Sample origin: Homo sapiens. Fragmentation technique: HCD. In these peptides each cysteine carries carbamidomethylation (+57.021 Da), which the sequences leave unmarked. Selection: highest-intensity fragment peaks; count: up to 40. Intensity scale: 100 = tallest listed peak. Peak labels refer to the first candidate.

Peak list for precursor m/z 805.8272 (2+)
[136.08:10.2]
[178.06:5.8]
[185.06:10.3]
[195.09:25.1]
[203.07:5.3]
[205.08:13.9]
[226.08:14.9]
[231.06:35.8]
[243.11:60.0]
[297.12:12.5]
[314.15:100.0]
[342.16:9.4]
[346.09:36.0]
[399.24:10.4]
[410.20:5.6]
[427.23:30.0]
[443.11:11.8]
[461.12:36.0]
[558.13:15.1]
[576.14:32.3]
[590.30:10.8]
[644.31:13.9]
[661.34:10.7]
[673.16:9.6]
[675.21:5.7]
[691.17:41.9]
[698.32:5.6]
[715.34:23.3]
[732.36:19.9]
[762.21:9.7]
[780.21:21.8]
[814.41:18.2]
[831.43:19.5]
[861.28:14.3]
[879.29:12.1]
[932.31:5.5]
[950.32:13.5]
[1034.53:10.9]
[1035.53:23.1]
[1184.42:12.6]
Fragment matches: 205.08 is y2, 780.21 is y7, 879.29 is y8, 950.32 is y9, 1184.42 is y11, 243.11 is b2, 314.15 is b3, 427.23 is b4, 590.30 is b5, 661.34 is b6, 732.36 is b7, 831.43 is b8, 762.21 is y7-H2O, 861.28 is y8-H2O, 932.31 is y9-H2O, 226.08 is b2-NH3, 297.12 is b3-NH3, 410.20 is b4-NH3, 644.31 is b6-NH3, 715.34 is b7-NH3, 814.41 is b8-NH3, 399.24 is a4, 203.07 is int DD-CO, 231.06 is int DD, 346.09 is int DDD, 461.12 is int DDDD, 136.08 is Imm-Y
Peptide call: NQAIYAAVDDDDDDA (confidence 0.99)
Mods: none; Calculated mass: 1609.6380 Da; Bonds covered: 8 of 14; From protein: Lariat debranching enzyme (DBR1, Q9UK59); Neutral mass: 1609.640 Da; Residues the ladder does not order: N1-Q2, D14-A15